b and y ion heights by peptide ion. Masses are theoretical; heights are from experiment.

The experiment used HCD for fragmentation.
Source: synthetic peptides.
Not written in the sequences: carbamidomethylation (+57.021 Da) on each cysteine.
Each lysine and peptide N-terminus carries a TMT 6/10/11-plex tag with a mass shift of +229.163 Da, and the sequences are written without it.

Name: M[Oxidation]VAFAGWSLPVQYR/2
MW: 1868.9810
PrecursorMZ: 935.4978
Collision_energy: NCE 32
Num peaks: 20
175.1190 62 y1
338.1823 14 y2
377.2056 57 b1
466.2408 16 y3
476.2740 41 b2
547.3112 38 b3
662.3621 83 y5
694.3796 29 b4
765.4167 22 b5
775.4461 29 y6
822.4381 17 b6
862.4781 59 y7
1048.5575 32 y8
1095.5494 22 b8
1105.5789 100 y9
1176.6160 97 y10
1208.6335 29 b9
1323.6844 81 y11
1394.7216 86 y12
1493.7899 71 y13

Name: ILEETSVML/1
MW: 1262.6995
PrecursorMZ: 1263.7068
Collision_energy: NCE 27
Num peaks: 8
343.2543 16 b1
456.3383 20 b2
585.3809 30 b3
714.4235 42 b4
815.4712 40 b5
902.5032 62 b6
1001.5717 100 b7
1132.6122 72 b8

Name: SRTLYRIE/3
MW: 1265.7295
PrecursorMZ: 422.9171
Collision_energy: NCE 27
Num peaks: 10
148.0604 29 y1
237.1553 55 b2++
261.1445 11 y2
287.6791 22 b3++
344.2212 14 b4++
425.7528 21 b5++
503.8034 15 b6++
580.3090 100 y4
693.3930 32 y5
794.4407 25 y6

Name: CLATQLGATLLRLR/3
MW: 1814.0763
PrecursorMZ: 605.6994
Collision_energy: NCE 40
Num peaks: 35
175.1190 56 y1
222.6557 1 y3++
279.1977 2 y4++
288.2030 14 y2
335.7398 5 y5++
386.2636 8 y6++
390.2009 56 b1
421.7822 8 y7++
444.3041 4 y3
450.2929 11 y8++
503.2849 60 b2
506.8349 10 y9++
557.3882 8 y4
570.8642 5 y10++
574.3220 100 b3
621.3881 8 y11++
656.9066 10 y12++
670.4722 9 y5
675.3697 62 b4
713.4487 13 y13++
764.4476 14 b12++
771.5200 12 y6
803.4283 67 b5
820.9896 10 b13++
842.5571 8 y7
899.5785 38 y8
916.5123 8 b6
973.5338 9 b7
1012.6626 13 y9
1044.5709 4 b8
1140.7212 4 y10
1145.6187 3 b9
1241.7688 3 y11
1312.8059 2 y12
1371.7867 2 b11

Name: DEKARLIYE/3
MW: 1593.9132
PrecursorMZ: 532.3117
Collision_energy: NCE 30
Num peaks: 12
148.0604 41 y1
311.1237 100 y2
345.1971 57 b1
416.2525 28 b3++
451.7710 22 b4++
474.2397 7 b2
529.8216 20 b5++
561.3477 50 y7++
586.3636 7 b6++
625.8690 83 y8++
642.9056 19 b7++
724.4373 6 b8++

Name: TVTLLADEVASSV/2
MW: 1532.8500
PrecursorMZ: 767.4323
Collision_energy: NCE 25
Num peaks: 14
118.0863 5 y1
205.1183 24 y2
292.1503 14 y3
363.1874 16 y4
430.2863 5 b2
462.2558 8 y5
531.3340 8 b3
644.4180 24 b4
757.5021 51 b5
828.5392 57 b6
943.5662 35 b7
1072.6088 100 b8
1171.6771 54 b9
1242.7142 41 b10

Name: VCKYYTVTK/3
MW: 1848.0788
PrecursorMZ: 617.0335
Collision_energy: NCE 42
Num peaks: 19
329.2386 42 b1
376.2757 100 y1
423.7672 22 b3++
477.3234 63 y2
489.2693 17 b2
505.2989 30 b4++
576.3918 28 y3
586.8306 32 b5++
637.3544 30 b6++
677.4395 33 y4
680.9156 3 y7++
686.8886 12 b7++
737.4124 5 b8++
760.9310 15 y8++
840.5028 22 y5
1003.5662 12 y6
1009.5905 5 b4
1172.6538 3 b5
1273.7015 3 b6

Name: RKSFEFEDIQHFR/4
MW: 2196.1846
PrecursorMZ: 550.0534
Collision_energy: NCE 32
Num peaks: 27
175.1190 14 y1
230.1268 8 y3++
294.1561 2 y4++
322.1874 14 y2
350.6981 12 y5++
369.5623 11 b5+++
408.2116 5 y6++
418.5851 5 b6+++
459.2463 45 y3
461.5993 15 b7+++
472.7329 1 y7++
499.9416 98 b8+++
537.6363 8 b9+++
553.8398 10 b5++
580.3224 9 b10+++
587.3049 36 y4
626.0088 1 b11+++
627.3740 6 b6++
675.0316 3 b12+++
691.8953 11 b7++
700.3889 13 y5
749.4088 100 b8++
805.9507 15 b9++
815.4158 8 y6
869.9800 11 b10++
944.4584 3 y7
1091.5269 2 y8